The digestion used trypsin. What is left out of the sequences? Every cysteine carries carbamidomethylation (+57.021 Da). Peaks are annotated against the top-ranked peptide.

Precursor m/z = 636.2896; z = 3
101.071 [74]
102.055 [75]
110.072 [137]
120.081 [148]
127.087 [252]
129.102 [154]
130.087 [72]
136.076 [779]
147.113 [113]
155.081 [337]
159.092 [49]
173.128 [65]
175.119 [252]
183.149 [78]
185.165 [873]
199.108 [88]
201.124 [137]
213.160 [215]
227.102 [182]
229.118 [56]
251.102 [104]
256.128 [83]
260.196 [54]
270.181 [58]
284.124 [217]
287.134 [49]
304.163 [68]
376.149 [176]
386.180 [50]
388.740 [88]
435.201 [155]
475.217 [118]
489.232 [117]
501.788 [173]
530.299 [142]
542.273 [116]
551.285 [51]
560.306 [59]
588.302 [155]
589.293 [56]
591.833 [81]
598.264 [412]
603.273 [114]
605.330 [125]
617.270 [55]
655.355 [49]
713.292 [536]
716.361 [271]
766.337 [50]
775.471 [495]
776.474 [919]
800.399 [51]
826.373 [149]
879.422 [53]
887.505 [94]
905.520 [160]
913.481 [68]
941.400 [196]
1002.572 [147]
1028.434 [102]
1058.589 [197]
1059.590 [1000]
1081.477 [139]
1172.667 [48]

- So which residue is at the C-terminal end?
  R, arginine.

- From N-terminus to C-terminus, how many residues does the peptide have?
  A total of 15 residues.

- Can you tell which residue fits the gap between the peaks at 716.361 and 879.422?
  The residue mass of tyrosine (Y) is 163.063, which matches the gap of 163.061.

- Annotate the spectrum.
    175.119 y1 +R
  304.163 y2 +E
  435.201 y3 +M
  598.264 y4 +Y
  713.292 y5 +D
  826.373 y6 +I
  941.400 y7 +D
  1028.434 y8 +S
  489.232 b4
  588.302 b5 +V
  716.361 b6 +Q
  879.422 b7 +Y
  1081.477 b9 +SD
  287.134 y2-NH3
  183.149 a2
  560.306 a5
  376.149 int(PYD)
  475.217 int(PYDV)
  603.273 int(PYDVQ)
  766.337 int(PYDVQY)
  101.071 immonium Q
  102.055 immonium E
  136.076 immonium Y

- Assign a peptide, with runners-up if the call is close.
  IPYDVQYSDIDYMER
Reliability: 99%

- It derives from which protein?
  Sucrase-isomaltase, intestinal (Mgam, A0A571BF69), residues 1245 to 1259.

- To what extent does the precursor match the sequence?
  m/z calculated: 636.2891. Resulting error: +0.8 ppm.